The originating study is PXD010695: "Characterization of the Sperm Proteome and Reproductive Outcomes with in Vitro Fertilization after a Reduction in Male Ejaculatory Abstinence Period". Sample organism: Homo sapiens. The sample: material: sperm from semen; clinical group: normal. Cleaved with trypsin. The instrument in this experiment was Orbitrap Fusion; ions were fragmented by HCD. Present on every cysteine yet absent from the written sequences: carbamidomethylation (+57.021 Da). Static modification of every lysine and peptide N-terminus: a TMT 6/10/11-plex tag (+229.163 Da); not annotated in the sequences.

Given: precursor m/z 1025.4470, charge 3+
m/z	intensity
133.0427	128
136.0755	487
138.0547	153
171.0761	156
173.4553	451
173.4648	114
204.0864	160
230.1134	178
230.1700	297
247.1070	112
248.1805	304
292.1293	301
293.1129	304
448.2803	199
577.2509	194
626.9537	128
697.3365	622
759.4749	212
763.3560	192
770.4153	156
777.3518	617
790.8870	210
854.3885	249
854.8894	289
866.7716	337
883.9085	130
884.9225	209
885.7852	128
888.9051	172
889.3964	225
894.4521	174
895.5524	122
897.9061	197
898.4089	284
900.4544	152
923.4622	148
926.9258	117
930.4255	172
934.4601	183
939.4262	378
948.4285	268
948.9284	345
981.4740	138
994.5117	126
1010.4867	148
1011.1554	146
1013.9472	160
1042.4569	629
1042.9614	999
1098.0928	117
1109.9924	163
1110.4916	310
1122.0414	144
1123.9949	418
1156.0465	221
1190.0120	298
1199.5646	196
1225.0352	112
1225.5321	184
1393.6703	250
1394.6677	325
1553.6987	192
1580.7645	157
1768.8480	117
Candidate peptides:
1. GKDTCEEDCPGSTMGYMAQSTQY - good
Mods: only the fixed ones
Calculated monoisotopic mass: 3073.3179 Da
Precursor error: +0.4 ppm
Explained intensity: 56%
Cleavages seen: 10 of 22
Source protein: A-kinase anchor protein 4 (AKAP4, Q5JQC9)
Neutral mass: 3073.319 Da
Fragment annotation:
Imm-C(cam)	133.0427
Imm-Y	136.0755
intact tag	230.1700
y2-18	292.1293
y2-17	293.1129
b8^2+	697.3365
b3	759.4749
b9^2+	777.3518
b11^2+	854.3885
b11^2+ iso1	854.8894
b12-18^2+	888.9051
b12-17^2+	889.3964
b12^2+	897.9061
b12^2+ iso1	898.4089
b13-18^2+	939.4262
b13^2+	948.4285
b13^2+ iso1	948.9284
b14^2+	1013.9472
b15^2+	1042.4569
b15^2+ iso1	1042.9614
b16^2+	1123.9949
b18^2+	1225.0352
b18^2+ iso1	1225.5321
b8	1393.6703
b8 iso1	1394.6677
b9	1553.6987